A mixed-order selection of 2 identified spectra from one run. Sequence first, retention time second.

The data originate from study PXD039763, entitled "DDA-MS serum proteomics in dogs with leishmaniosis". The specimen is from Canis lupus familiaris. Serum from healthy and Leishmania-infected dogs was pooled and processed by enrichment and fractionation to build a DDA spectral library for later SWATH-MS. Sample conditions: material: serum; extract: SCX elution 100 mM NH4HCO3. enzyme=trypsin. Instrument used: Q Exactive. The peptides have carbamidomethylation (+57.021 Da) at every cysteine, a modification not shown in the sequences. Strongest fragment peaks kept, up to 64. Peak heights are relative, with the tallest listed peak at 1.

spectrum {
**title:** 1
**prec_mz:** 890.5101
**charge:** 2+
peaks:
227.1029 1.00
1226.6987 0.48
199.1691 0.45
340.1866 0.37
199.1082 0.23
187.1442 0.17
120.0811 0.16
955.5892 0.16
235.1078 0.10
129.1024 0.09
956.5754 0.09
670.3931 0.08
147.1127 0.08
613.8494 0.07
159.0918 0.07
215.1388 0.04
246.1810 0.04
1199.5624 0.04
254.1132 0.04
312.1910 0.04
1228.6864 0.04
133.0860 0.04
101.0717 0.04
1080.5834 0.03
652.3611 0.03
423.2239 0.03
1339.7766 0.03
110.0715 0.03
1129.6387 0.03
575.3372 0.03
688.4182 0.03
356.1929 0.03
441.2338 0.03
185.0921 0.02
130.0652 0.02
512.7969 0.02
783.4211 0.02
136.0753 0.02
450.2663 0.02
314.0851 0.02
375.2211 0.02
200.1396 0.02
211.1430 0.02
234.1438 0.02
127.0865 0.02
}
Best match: TIPELPSSPGLITVEVK, probability 99%
Matched peaks:
* 129.1024 = y1-H2O
* 147.1127 = y1
* 187.1442 = a2
* 215.1388 = b2
* 246.1810 = y2
* 312.1910 = b3
* 340.1866 = IPE internal
* 375.2211 = y3
* 423.2239 = b4-H2O
* 441.2338 = b4
* 512.7969 = y10-H2O++
* 575.3372 = y5
* 613.8494 = y12++
* 670.3931 = y13++
* 688.4182 = y6
* 955.5892 = y9
* 1129.6387 = y11
* 1226.6987 = y12
* 1339.7766 = y13
Elution time: 118.9 minutes

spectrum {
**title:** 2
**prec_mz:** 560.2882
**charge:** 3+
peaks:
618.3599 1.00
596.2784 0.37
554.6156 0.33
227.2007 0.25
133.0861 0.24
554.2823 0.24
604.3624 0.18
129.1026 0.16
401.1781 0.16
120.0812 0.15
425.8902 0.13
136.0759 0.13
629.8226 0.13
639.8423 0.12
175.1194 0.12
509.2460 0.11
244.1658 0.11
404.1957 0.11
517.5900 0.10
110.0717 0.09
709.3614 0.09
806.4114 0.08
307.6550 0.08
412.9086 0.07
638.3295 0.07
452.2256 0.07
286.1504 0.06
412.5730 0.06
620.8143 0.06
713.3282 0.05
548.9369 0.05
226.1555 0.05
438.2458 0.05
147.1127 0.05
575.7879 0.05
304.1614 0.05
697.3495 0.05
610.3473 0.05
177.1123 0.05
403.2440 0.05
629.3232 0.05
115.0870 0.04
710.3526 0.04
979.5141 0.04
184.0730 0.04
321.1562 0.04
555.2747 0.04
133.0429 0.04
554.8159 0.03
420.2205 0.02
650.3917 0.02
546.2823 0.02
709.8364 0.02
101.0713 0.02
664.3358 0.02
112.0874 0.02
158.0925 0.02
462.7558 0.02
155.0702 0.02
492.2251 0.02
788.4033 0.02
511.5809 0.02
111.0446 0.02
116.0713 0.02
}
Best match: REN[Deamidated]GRVPRPPDCPK, probability 99%
Matched peaks:
* 112.0874 = Imm-R-NH3
* 129.1026 = y1-H2O
* 133.0429 = Imm-C(cam)
* 147.1127 = y1
* 226.1555 = y2-H2O
* 244.1658 = y2
* 286.1504 = b2
* 307.6550 = b5++
* 401.1781 = b3
* 404.1957 = y3
* 554.2823 = parent-H2O+++
* 554.6156 = parent-NH3+++
* 629.3232 = b11-H2O++
* 629.8226 = b11-NH3++
* 638.3295 = b11++
* 639.8423 = y11++
* 697.3495 = y12++
* 709.8364 = b12-NH3++
* 713.3282 = y6
Elution time: 133.1 minutes